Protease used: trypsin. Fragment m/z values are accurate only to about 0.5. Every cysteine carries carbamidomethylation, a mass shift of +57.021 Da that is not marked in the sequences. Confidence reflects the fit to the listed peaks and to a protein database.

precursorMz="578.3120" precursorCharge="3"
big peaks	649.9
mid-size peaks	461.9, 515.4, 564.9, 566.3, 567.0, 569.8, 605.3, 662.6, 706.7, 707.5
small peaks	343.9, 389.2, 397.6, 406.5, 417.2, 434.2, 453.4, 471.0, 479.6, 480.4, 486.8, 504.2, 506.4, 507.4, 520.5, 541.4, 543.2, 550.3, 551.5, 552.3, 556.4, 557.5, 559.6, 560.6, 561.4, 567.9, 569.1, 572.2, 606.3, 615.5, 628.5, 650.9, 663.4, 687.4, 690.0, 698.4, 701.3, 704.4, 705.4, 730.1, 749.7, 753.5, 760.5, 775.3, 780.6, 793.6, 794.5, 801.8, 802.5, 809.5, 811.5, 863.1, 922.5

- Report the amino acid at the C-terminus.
  That is lysine (K).

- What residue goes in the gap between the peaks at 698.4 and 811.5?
  Peak-to-peak difference 113.1; matches leucine or isoleucine (L/I), residue mass 113.1.

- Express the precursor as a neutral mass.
  Neutral mass = 3 × (m/z − 1.00728) = 1731.914 Da.

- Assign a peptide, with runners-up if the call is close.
  EKNVNIIFAVTNDQK
Confidence in the match: high, 99%
Other contenders: none close

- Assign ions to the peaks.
  b10++ 564.9; y5 605.3; y8++ 461.9; b9++ 515.4; b11++ 615.5; y6 704.4; y8 922.5; y4 504.2; b6 698.4; y6-NH3 687.4; b7++ 406.5; b7 811.5; y6 isotope 705.4; y7 775.3; y14++ 802.5

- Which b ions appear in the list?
  b6, b7, b9, b10 and b11.